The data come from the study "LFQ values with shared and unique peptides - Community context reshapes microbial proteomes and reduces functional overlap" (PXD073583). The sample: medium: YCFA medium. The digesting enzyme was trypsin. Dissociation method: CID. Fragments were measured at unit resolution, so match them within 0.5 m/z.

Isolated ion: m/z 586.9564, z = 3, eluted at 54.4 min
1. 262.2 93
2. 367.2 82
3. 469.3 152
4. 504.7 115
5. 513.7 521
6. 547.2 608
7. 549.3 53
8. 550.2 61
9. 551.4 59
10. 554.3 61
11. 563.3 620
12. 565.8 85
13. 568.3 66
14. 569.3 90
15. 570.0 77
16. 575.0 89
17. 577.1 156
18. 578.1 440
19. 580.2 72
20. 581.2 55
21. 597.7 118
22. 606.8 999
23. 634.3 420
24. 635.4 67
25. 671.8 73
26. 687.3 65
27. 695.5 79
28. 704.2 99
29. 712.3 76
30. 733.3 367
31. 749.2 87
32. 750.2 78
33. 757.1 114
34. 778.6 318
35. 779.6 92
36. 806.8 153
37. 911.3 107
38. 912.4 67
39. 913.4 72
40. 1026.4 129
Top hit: SREFTEYIVSGDLDK [99%]
PTMs: none
Cleavages seen: 7 of 14
Source protein: DUF3048 domain-containing protein (SAMN02745229_01244, A0A1M5X2G3)
Location: 198-212
Organism: Butyrivibrio fibrisolvens
Observed mass: 1757.847 Da
Order not shown by the fragments: S1-T5, E6-Y7, G11-L13
Peak labels: [(262.2, "y2"), (547.2, "y5"), (634.3, "y6"), (733.3, "y7"), (367.2, "y7++"), (570.0, "y10++"), (913.4, "b7"), (1026.4, "b8"), (513.7, "b8++"), (563.3, "b9++"), (606.8, "b10++"), (806.8, "b14++"), (504.7, "b8-H2O++"), (554.3, "b9-H2O++"), (597.7, "b10-H2O++"), (749.2, "b13++ or y13-H2O++")]